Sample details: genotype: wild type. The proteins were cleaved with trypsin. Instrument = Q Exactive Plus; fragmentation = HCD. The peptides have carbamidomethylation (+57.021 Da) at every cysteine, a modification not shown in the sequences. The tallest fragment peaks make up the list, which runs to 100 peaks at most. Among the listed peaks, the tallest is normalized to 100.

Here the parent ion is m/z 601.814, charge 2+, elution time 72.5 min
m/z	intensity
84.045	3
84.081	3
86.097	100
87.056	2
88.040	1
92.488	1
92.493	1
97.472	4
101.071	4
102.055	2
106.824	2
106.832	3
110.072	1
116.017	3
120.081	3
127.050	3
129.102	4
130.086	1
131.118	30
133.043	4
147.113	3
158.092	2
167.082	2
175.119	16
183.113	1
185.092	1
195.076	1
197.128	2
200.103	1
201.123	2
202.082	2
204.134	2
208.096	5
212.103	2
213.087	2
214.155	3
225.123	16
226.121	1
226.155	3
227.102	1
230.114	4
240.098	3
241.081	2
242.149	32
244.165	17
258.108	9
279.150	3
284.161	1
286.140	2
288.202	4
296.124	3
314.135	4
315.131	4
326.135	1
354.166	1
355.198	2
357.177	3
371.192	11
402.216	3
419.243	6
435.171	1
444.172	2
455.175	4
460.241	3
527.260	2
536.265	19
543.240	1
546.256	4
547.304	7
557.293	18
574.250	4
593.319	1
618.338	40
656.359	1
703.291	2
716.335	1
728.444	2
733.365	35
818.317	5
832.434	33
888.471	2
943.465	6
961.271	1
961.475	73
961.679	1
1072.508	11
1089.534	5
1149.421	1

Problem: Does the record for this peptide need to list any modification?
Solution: None.

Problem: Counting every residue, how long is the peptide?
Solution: A total of 10 residues.

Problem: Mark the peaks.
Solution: y1 +R (175.119) | y2 +L (288.202) | y3 +M (419.243) | y4 +Q (547.304) | y5 +A (618.338) | y6 +D (733.365) | y7 +V (832.434) | y8 +E (961.475) | y9 +Q (1089.534) | b2 +IQ (242.149) | b3 +E (371.192) | y1-NH3 (158.092) | y3-NH3 (402.216) | y6-NH3 (716.335) | y8-H2O (943.465) | y9-NH3 (1072.508) | y9-H2O^2 (536.265) | b2-NH3 (225.123) | b3-NH3 (354.166) | a2 (214.155) | internal AQ (200.103) | internal QE-CO (230.114) | internal QE-H2O (240.098) | internal QE (258.108) | internal VDA (286.140) | internal DAQ (315.131) | internal QEV (357.177) | immonium E-H2O (84.045) | immonium L/I (86.097) | immonium D (88.040) | immonium Q (101.071) | immonium E (102.055)

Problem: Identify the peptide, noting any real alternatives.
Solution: IQEVDAQMLR
Confidence: 99%
Runners-up: n/a

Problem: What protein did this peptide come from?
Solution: Cytochrome b-c1 complex subunit 1, mitochondrial (Uqcrc1, Q9CZ13), residues 433 to 442.

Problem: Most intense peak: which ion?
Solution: The ion at m/z 86.097 is immonium L/I, corresponding to the immonium ion of leucine or isoleucine.

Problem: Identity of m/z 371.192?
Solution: That peak, m/z 371.192, is b3: the first 3 residues (IQE), charge 1+.

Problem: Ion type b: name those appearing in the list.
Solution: b2 and b3.